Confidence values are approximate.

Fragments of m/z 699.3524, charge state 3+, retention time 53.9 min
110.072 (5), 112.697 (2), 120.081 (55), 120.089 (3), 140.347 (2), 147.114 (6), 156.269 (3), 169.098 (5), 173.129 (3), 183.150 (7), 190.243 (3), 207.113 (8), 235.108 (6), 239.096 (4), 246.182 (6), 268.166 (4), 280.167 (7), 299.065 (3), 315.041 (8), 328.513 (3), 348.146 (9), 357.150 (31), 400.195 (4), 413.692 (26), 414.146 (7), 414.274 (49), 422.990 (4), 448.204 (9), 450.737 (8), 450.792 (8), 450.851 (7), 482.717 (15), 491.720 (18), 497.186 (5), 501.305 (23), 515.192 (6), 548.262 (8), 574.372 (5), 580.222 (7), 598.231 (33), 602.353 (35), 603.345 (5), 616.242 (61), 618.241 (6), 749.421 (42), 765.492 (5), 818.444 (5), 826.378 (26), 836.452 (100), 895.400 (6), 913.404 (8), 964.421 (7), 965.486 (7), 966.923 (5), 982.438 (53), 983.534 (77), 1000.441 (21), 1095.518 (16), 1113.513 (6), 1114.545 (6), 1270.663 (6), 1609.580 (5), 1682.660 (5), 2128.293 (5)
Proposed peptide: [Acetyl]-M[Oxidation]HSTTPISSLFSFTSPAVK (near certain)
Mods: acetylation on the N-terminus and oxidation on M1; Share of listed intensity explained: 74%; Bond coverage: 15 of 18; Protein: Mothers against decapentaplegic homolog 9 (SMAD9, O15198); Residues: 1-19; Taxon: Homo sapiens
Fragment matches: imm(H) = 110.072, imm(F) = 120.081, y1 = 147.114, internal PA = 169.098, internal FS-CO = 207.113, internal FS = 235.108, y2 = 246.182, internal PAV = 268.166, b6-H2O^2 = 348.146, b6^2 = 357.150, b7^2 = 413.692, b3 = 414.146, y4 = 414.274, b8-H2O^2 = 448.204, b9-H2O^2 = 491.720, b4-H2O = 497.186, y5 = 501.305, b4 = 515.192, b10-H2O^2 = 548.262, b5-H2O = 598.231, y6 = 602.353, b5 = 616.242, y7 = 749.421, y8-H2O = 818.444, b7 = 826.378, y8 = 836.452, b8-H2O = 895.400, b8 = 913.404, b9-H2O = 982.438, b9 = 1000.441, b10-H2O = 1095.518, b10 = 1113.513, y12 = 1270.663

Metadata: Sample origin: Homo sapiens. Proteins were proteolysed with trypsin. Fragmentation | HCD.